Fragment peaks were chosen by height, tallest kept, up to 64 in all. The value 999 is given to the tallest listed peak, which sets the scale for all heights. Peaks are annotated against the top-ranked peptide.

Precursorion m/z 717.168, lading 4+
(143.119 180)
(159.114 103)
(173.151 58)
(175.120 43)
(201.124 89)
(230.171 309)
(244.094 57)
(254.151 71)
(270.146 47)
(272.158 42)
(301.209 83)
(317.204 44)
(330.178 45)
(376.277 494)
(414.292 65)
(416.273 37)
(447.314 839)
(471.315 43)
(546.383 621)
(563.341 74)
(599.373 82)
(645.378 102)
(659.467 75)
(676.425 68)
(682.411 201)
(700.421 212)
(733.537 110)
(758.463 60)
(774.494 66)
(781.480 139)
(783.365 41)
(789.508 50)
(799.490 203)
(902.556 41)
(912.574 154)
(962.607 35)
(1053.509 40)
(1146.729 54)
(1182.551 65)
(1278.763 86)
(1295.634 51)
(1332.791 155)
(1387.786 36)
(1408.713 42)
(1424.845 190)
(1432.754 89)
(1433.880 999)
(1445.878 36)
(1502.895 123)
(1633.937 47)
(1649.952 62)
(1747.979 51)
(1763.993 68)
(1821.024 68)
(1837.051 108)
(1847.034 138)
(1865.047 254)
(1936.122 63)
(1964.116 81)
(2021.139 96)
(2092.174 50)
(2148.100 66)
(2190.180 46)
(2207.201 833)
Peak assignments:
- y1+ +K[TMT6plex], 376.277
- y2+ +A, 447.314
- y3+ +V, 546.383
- y4+ +I, 659.467
- y5+ +D, 774.494
- y7+ +GA, 902.556
- b1+ +[TMT6plex]-A, 301.209
- b2+ +L, 414.292
- b3+ +G, 471.315
- b4+ +Q, 599.373
- b5+ +T, 700.421
- b6+ +V, 799.490
- b7+ +L, 912.574
- b11+, 1424.845
- b14+ +PGA, 1649.952
- b16+ +GG, 1763.993
- b17+ +T, 1865.047
- b18+ +V, 1964.116
- b19+ +G, 2021.139
- b20+ +A, 2092.174
- b21+ +D, 2207.201
- b5-H2O+, 682.411
- b6-H2O+, 781.480
- b17-H2O+, 1847.034
- b21-NH3+, 2190.180
- a17+, 1837.051
- a18+, 1936.122
- internal TV, 201.124
- internal EN, 244.094
- tag ion, 230.171
Best hit: [TMT6plex]-ALGQTVLIENRPGAGGTVGADIVAK[TMT6plex], very strong
Mods: a TMT 6/10/11-plex tag on the N-terminus and a TMT 6/10/11-plex tag on K25 | Molecular formula: C120[13C]8H219N33[15N]2O38 | Theoretical neutral mass: 2864.6489 Da | Intensity explained: 64% | Bond coverage: 18 of 24 | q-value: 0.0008 | Residues the ladder does not order: I8-R11, P12-A14

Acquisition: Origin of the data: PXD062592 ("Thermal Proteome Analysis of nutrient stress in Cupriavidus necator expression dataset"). Material from Cupriavidus necator H16 was analysed. Recorded for this sample: strain: H16; material: cells. Protease: trypsin. Spectra from Q Exactive. Fragment m/z values are singly charged equivalents where a charge could be assigned, and as recorded otherwise.